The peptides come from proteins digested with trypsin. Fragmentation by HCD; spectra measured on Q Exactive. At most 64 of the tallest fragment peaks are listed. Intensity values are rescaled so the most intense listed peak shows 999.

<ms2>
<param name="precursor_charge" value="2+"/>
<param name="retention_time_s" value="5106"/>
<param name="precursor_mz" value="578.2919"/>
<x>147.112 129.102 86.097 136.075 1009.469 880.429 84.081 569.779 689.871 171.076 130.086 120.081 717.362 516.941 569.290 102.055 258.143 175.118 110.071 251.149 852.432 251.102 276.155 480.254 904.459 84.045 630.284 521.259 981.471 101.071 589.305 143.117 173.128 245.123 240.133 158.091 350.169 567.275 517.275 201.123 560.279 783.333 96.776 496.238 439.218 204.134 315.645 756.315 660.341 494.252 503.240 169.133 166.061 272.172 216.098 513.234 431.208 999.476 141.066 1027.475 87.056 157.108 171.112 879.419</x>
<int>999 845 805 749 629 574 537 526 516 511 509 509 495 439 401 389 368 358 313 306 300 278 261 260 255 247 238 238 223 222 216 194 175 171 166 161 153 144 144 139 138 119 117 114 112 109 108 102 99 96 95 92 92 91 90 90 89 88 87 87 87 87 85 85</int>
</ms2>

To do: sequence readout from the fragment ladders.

Given a precursor m/z of 578.2919 and a charge of 2+, the neutral mass equals 1154.569 Da.

y ladder (C-terminus first), start = water + proton (19.018):
y1 147.112: +128.094 = K
y2 276.155: +129.043 = E
y3 439.218: +163.063 = Y
y4 496.238: +57.020 = G
y5 567.275: +71.037 = A
y(n) 999.476: +432.201 = residues left unassigned
Taking the last y ion from MH+ leaves 156.10 = R

b ladder, read from the N-terminal end, beginning with a proton (1.007):
b(n) 589.305: +588.298 = residues left unassigned
b(n) 660.341: +71.036 = A
b(n) 717.362: +57.021 = G
b(n) 880.429: +163.067 = Y
b(n) 1009.469: +129.040 = E
From the last b ion to the whole peptide (MH+ - H2O): 128.10 = K

What the steps support is R[gap 432.201]AGYEK; they leave the rest open.

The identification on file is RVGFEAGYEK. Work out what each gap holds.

- VGFE: calculated 432.201, observed 432.201
The peptide's calculated mass is 1154.572 Da.

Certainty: 99%
Annotation: 147.112 y1, 276.155 y2, 439.218 y3, 496.238 y4, 567.275 y5, 999.476 y9, 589.305 b5, 660.341 b6, 717.362 b7, 880.429 b8, 1009.469 b9, 129.102 y1-18, 130.086 y1-17, 258.143 y2-18, 981.471 y9-18, 852.432 a8, 569.290 precursor-18^2, 569.779 precursor-17^2, 84.045 immonium E-18, 84.081 immonium K-17, 102.055 immonium E, 120.081 immonium F, 136.075 immonium Y